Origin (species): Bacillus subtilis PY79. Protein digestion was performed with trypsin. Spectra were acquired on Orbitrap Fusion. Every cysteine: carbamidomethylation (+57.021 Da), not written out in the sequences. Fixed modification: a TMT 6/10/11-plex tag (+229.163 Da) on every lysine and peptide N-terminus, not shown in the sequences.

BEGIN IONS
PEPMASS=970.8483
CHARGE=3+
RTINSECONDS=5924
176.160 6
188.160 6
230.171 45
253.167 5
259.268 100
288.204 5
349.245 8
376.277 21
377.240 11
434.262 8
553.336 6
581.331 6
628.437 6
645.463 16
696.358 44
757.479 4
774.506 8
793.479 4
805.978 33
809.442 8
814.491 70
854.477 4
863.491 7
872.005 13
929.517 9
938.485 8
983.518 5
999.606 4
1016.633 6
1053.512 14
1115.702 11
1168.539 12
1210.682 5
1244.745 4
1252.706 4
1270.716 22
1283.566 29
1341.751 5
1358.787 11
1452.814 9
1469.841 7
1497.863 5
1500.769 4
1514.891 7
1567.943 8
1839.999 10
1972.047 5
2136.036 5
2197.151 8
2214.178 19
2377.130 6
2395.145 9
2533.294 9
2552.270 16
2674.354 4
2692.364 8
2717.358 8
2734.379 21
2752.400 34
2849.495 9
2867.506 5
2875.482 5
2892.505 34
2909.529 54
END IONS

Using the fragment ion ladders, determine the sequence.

In neutral form, the 3+ precursor at m/z 970.8483 has a mass of 2909.523 Da.

y-ion ladder, read starting at the C-terminus, from H2O plus a proton (19.018):
y1 376.277: +357.259 = K(+229.16)
y3 645.463: +269.186 = a gap that fits L/I + R (order open)
y4 774.506: +129.043 = E
y6 1016.633: +242.127 = a gap that fits E + L/I (order open)
y7 1115.702: +99.069 = V
y8 1244.745: +129.043 = E
y9 1358.787: +114.042 = N
y10 1514.891: +156.104 = R
Going from the last y ion to the whole peptide (MH+): 1395.64 = a gap (residues unknown)

Reading from the N-terminal end, the b series starts at a proton (1.007):
b1 377.240: +376.233 = F with the terminal +229.16
b2 434.262: +57.022 = G
b3 581.331: +147.069 = F
b4 696.358: +115.027 = D
b5 809.442: +113.084 = L/I
b6 938.485: +129.043 = E
b7 1053.512: +115.027 = D
b8 1168.539: +115.027 = D
b9 1283.566: +115.027 = D

The complement of y 1514.891 lies 113.08 from b 1283.566: L/I

Together the steps give FGFDLEDDDLRNEV<gap 242.127>E<gap 269.186>K, with each open stretch written as its mass. Each L may be isoleucine.

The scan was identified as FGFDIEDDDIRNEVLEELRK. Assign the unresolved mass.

Gap 242.127 -> LE (242.127)
Gap 269.186 -> LR (269.185)
Peptide mass: 2909.518 Da (calculated).

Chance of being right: 99%
Ions assigned:
y11++ 814.491
cleaved tag 230.171
b4+ 696.358
y11-NH3++ 805.978
b9+ 1283.566
y1+ 376.277
y3+ 645.463
b7+ 1053.512
y12++ 872.005
b8+ 1168.539
y7+ 1115.702
y9+ 1358.787
b1+ 377.240
y13++ 929.517
a1+ 349.245
b5+ 809.442
b6+ 938.485
y4+ 774.506
b2+ 434.262
y12-NH3++ 863.491
y10+ 1514.891
a3+ 553.336
b3+ 581.331
y6+ 1016.633
y3-NH3+ 628.437
y9-NH3+ 1341.751
y10-NH3+ 1497.863
y6-NH3+ 999.606
y8+ 1244.745
y4-NH3+ 757.479